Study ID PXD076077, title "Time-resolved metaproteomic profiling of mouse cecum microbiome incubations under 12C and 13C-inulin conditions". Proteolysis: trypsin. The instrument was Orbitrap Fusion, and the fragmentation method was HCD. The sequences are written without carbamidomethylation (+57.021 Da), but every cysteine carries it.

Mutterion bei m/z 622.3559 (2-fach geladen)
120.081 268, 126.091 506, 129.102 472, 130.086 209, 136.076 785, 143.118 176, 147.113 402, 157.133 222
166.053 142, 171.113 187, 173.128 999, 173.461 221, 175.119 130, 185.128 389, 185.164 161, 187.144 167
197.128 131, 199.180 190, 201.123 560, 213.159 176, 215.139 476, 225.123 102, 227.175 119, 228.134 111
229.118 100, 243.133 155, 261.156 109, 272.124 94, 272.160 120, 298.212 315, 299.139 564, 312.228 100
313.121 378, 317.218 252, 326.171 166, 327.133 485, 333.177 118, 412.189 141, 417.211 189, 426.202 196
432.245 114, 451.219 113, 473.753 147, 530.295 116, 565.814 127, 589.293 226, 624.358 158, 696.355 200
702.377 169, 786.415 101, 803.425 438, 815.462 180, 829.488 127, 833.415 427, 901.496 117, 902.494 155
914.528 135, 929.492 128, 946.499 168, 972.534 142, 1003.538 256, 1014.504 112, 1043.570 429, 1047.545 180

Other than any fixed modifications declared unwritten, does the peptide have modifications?
Negative.

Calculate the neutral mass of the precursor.
1242.697 Da, obtained as 2 × (m/z − 1.00728).

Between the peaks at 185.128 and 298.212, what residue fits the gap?
Gap 113.084: leucine or isoleucine (L/I), residue mass 113.084.

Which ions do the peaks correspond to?
129.10 y(1)-H2O | 130.09 y(1)-NH3 | 136.08 Imm-Y | 147.11 y(1) | 157.13 a(2) | 185.13 b(2) | 298.21 b(3) | 317.22 y(3) | 417.21 y(7)^2+ | 432.25 y(4) | 473.75 y(8)^2+ | 530.30 y(9)^2+ | 565.81 y(10)^2+ | 696.36 y(6) | 833.42 y(7) | 946.50 y(8)

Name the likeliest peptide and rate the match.
1) IALLHYTDGIK [almost certain]

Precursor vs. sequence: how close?
The error is 0.0 ppm, given a calculated m/z of 622.3559.